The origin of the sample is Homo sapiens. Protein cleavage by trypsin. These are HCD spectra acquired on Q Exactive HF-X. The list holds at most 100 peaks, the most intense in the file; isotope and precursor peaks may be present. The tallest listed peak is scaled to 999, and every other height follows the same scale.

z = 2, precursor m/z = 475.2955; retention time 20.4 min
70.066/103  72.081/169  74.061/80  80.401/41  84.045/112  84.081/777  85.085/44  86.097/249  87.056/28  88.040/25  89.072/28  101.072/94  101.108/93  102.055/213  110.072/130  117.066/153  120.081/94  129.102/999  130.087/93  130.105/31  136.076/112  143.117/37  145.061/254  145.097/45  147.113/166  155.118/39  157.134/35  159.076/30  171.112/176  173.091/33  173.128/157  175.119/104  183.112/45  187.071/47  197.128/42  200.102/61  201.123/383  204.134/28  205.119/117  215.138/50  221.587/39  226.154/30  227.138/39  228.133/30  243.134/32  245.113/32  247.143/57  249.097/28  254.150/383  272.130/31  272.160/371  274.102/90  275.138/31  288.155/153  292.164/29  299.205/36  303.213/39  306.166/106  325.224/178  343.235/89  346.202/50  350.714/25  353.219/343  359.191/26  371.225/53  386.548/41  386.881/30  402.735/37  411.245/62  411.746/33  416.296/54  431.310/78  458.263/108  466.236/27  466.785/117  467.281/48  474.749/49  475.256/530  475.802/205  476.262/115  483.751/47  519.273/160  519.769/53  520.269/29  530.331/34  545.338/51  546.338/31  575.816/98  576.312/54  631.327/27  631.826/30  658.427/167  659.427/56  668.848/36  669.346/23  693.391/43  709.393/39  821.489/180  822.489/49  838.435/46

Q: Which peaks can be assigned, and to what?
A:
  147.113 y1
  303.213 y2
  416.296 y3
  545.338 y4
  658.427 y5
  821.489 y6
  411.245 y6(2+)
  292.164 b2
  129.102 y1-H2O
  130.087 y1-NH3
  402.735 y6-NH3(2+)
  275.138 b2-NH3
  101.108 a1
  466.785 parent-NH3(2+)
  84.045 imm E-H2O
  84.081 imm K-NH3
  86.097 imm L/I
  102.055 imm E
  136.076 imm Y
  85.085 imm K-NH3+i
  130.105 y1-H2O+i
  411.746 y6(2+)+i
  546.338 y4+i
  659.427 y5+i
  822.489 y6+i

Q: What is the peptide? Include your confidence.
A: KYIEIRK [0.99]

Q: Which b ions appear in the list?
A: b2.